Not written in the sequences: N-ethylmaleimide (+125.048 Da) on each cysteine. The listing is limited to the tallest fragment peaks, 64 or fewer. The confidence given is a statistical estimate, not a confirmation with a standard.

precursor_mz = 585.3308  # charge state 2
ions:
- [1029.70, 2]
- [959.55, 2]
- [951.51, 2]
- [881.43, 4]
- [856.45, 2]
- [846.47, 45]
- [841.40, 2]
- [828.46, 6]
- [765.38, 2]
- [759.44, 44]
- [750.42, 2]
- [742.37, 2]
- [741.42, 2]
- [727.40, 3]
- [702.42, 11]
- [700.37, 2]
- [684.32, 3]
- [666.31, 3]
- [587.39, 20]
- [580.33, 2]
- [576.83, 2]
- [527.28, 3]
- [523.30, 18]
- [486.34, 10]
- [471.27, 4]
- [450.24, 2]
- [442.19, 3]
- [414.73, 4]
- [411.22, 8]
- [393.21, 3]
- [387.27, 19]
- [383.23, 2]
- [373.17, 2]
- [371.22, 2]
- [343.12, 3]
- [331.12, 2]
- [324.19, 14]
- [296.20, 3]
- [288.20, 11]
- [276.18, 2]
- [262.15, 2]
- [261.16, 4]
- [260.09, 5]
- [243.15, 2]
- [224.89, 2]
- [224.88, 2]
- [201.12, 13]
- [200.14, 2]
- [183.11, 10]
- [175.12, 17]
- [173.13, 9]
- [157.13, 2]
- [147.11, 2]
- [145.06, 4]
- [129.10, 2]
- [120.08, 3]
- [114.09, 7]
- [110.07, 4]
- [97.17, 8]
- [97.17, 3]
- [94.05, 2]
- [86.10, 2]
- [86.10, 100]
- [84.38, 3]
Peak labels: {"86.10": "Imm-L/I", "145.06": "int SG", "173.13": "int LS-CO", "175.12": "y(1)", "183.11": "a(2)", "201.12": "int LS", "260.09": "int SGD", "288.20": "y(2)", "296.20": "a(3)", "324.19": "b(3)", "371.22": "y(7)-H2O²⁺", "373.17": "int LSGD", "383.23": "a(4)", "387.27": "y(3)", "393.21": "b(4)-H2O", "411.22": "b(4)", "414.73": "y(8)-H2O²⁺", "450.24": "b(5)-H2O", "471.27": "y(9)-H2O²⁺", "486.34": "y(4)", "587.39": "y(5)", "666.31": "b(7)-H2O", "684.32": "b(7)", "702.42": "y(6)", "741.42": "y(7)-H2O", "759.44": "y(7)", "765.38": "b(8)-H2O", "828.46": "y(8)-H2O", "846.47": "y(8)", "959.55": "y(9)"}
ID: [Gln->pyro-Glu]-QVLSGDTVVIR
Conf.: 99%
Modified residues: cyclisation to pyroglutamate on the N-terminus | Precursor error: +1.6 ppm | Share of listed intensity explained: 78% | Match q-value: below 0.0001 | Source protein: Staphylococcal nuclease domain-containing protein 1 (Tudor-SN, Q9W0S7) | Organism: Drosophila melanogaster | Observed mass: 1168.647 Da | Order taken from the database: Q1-V2
Probable co-eluting peptide: SQDAQLVIM[Oxidation]NLPGPPR (3+), giving b(3) 331.12, y(5) 523.30, b(7) 742.37, y(7) 750.42

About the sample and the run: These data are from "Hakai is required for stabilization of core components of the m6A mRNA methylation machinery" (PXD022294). organism=Drosophila melanogaster. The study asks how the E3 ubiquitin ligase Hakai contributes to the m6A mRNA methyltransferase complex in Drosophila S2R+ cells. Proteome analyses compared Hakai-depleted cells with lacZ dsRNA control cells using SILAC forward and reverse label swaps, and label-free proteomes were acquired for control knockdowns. Conditions of this sample: strain: S2R+; material: cells; genotype: control knockdown (lacZ dsRNA). The protein sample was treated with trypsin for digestion. Spectra from Q Exactive Plus, fragmentation method HCD.